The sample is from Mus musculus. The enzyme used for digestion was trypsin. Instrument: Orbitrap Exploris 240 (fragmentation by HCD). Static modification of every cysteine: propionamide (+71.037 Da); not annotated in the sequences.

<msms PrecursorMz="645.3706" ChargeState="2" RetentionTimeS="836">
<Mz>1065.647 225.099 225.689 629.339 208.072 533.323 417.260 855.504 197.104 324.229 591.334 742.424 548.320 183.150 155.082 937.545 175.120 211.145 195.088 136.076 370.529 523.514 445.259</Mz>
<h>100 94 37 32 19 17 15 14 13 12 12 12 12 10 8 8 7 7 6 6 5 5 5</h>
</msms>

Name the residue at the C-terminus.
The residue is lysine (K).

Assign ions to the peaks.
417.260 y3; 629.339 y5; 742.424 y6; 855.504 y7; 1065.647 y9; 533.323 y9^2; 225.099 b2; 548.320 b5; 197.104 a2; 183.150 internal-PL-28; 211.145 internal-PL; 324.229 internal-PLL

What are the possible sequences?
* SHPLLIPDNRK - 99%

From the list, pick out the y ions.
y3, y5, y6, y7 and y9.

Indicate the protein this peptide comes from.
EH domain-containing protein 3 (Ehd3, Q9QXY6), residues 259 to 269; the same sequence is also encoded elsewhere (other genes: 1).

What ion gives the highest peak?
m/z 1065.647 corresponds to y9, i.e. the last 9 residues (PLLIPDNRK), charge 1+.